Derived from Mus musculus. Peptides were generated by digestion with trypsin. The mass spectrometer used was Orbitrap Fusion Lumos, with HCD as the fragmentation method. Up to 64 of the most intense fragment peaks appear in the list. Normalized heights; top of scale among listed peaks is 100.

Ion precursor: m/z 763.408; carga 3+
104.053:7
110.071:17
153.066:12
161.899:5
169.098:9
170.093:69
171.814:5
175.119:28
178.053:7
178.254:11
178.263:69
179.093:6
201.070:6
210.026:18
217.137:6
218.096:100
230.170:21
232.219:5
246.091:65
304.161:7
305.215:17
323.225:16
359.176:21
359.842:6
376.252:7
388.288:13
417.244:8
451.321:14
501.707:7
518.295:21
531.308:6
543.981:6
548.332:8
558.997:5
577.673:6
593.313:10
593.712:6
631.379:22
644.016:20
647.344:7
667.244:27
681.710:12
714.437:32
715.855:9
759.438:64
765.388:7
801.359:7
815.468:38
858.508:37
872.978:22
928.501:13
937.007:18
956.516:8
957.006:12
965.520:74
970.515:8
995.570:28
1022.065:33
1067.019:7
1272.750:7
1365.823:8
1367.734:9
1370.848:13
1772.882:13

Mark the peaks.
218.096: a2, 965.520: y14^2, 246.091: b2, 759.438: y6, 815.468: y11^2, 858.508: y7, 1022.065: y15^2, 714.437: y9^2, 995.570: y8, 175.119: y1, 631.379: y5, 872.978: y12^2, 359.176: b3, 518.295: y4, 644.016: y14^3, 937.007: y13^2, 110.071: H immonium, 305.215: tag ion, 928.501: y13-NH3^2, 681.710: y15^3, 957.006: y14-NH3^2, 715.855: b10^2, 417.244: y3, 956.516: y14-H2O^2, 765.388: b11^2, 104.053: M immonium, 304.161: y2

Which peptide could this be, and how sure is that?
  NMIGQDSDK[TMTpro]HVQITIER, confident